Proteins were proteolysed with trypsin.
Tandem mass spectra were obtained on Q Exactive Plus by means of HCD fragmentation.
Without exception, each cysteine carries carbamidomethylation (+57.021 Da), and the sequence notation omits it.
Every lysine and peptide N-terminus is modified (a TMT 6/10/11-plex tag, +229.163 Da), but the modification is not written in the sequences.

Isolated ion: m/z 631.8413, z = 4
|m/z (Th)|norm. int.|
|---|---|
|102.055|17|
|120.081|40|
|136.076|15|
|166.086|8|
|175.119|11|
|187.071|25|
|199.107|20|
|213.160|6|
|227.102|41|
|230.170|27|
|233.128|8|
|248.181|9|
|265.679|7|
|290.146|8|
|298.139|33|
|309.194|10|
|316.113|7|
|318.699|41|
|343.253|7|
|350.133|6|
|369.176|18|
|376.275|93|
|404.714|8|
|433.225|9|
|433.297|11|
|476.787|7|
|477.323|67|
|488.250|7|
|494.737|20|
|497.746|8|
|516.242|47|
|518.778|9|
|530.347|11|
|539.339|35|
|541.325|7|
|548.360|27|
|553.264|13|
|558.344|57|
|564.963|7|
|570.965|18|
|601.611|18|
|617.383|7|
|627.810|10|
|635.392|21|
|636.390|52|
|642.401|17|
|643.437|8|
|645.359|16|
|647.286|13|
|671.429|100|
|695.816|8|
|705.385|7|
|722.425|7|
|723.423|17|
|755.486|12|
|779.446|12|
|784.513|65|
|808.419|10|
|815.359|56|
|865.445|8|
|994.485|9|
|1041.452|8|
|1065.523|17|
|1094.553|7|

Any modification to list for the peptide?
Nope.

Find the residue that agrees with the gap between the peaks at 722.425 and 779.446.
For a gap of 57.021, the match is glycine (G), with residue mass 57.021.

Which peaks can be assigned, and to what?
376.275 = y1 | 477.323 = y2 | 548.360 = y3 | 635.392 = y4 | 722.425 = y5 | 779.446 = y6 | 1094.553 = y9 | 558.344 = b4 | 671.429 = b5 | 784.513 = b6 | 530.347 = y3-18 | 265.679 = y3-18^2 | 617.383 = y4-18 | 309.194 = y4-18^2 | 643.437 = a5 | 187.071 = internal-GE | 199.107 = internal-PE-28 | 227.102 = internal-PE | 298.139 = internal-PEA | 316.113 = internal-GEE | 369.176 = internal-PEAA | 516.242 = internal-PEAAF | 647.286 = internal-PEAAFM | 102.055 = imm. E | 120.081 = imm. F | 230.170 = tag ion

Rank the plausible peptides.
SLGAILPEAAFMGEEGSSATK
Assignment confidence: secure
Other candidates: nothing close

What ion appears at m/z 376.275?
The annotation at m/z 376.275 is y1, which stands for the last residue (K), charge 1+.

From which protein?
Inositol-1-monophosphatase (E8L03_03910, A0ABX6NMF6), residues 54 to 74; number of other genes with the same peptide: 1.

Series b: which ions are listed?
b4, b5 and b6.

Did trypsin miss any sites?
No.